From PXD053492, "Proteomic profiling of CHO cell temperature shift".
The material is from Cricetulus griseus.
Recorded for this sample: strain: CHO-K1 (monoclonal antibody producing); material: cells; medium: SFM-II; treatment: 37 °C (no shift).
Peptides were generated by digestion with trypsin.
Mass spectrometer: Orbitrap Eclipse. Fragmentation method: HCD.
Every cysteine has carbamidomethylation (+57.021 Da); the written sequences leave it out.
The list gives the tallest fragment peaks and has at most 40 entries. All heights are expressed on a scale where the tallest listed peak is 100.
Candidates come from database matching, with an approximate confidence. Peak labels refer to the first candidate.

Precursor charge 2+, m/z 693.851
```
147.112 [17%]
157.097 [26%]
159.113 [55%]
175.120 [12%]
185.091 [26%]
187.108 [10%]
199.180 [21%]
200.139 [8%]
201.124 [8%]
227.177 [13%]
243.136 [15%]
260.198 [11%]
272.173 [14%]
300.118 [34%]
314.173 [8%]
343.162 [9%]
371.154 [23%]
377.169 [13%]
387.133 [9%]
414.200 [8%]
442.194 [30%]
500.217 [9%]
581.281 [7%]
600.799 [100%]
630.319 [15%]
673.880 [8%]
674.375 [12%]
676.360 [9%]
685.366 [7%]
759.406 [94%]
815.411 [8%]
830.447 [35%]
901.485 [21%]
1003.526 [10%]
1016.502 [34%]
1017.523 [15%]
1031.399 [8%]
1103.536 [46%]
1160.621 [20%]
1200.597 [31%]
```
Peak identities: {"147.112": "y1", "157.097": "PS-CO internal", "159.113": "a2", "185.091": "PS internal", "187.108": "b2", "199.180": "IL-CO internal", "227.177": "IL internal", "243.136": "EI internal", "260.198": "y2", "300.118": "PSD internal", "371.154": "PSDA internal", "387.133": "PCE internal", "442.194": "PSDAA internal", "500.217": "PCEI internal", "600.799": "y11²⁺", "759.406": "y6", "830.447": "y7", "901.485": "y8", "1016.502": "y9", "1103.536": "y10", "1200.597": "y11"}
Proposed peptides:
  SVPSDAAPCEILK | 0.99
Modifications: only the fixed ones; Elemental formula: C59H99N15O21S; Monoisotopic mass: 1385.6861 Da; Matched intensity: 77%; Backbone bonds with an ion: 8 of 12; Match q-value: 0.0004; Measured neutral mass: 1385.687 Da